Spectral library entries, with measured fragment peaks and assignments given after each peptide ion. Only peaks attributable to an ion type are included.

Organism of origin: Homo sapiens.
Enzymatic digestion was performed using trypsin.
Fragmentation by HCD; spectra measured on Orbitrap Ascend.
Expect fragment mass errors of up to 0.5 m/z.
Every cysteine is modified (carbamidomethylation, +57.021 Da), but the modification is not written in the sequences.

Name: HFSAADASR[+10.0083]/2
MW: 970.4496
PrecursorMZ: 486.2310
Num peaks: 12
120.00 194 imm F
185.07 166 y1
257.09 439 a2
285.08 395 b2
343.18 231 y3
372.26 95 b3
458.22 91 y4
477.33 225 precursor-H2O++
529.27 90 y5
600.37 199 y6
687.44 999 y7
834.46 628 y8
Certainty: very high, 99%

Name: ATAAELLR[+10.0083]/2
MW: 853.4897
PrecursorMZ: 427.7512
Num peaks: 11
145.08 271 a2
155.06 476 b2-H2O
173.13 279 b2
185.08 326 y1
411.34 246 y3
539.36 123 b6-H2O
540.42 428 y4
593.44 162 y5-H2O
611.44 663 y5
682.47 999 y6
783.52 113 y7
Certainty: very high, 99%

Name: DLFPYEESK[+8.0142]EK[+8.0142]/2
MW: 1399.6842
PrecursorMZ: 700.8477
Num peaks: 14
136.07 95 imm Y
155.11 61 y1
201.07 551 a2
229.09 270 b2
376.13 50 b3
420.28 65 y3
507.30 101 y4
513.26 676 y8++
586.82 262 y9++
691.90 127 precursor-H2O++
765.42 219 y6 or b6
928.52 328 y7
1025.61 999 y8
1172.69 168 y9
Certainty: very high, 99%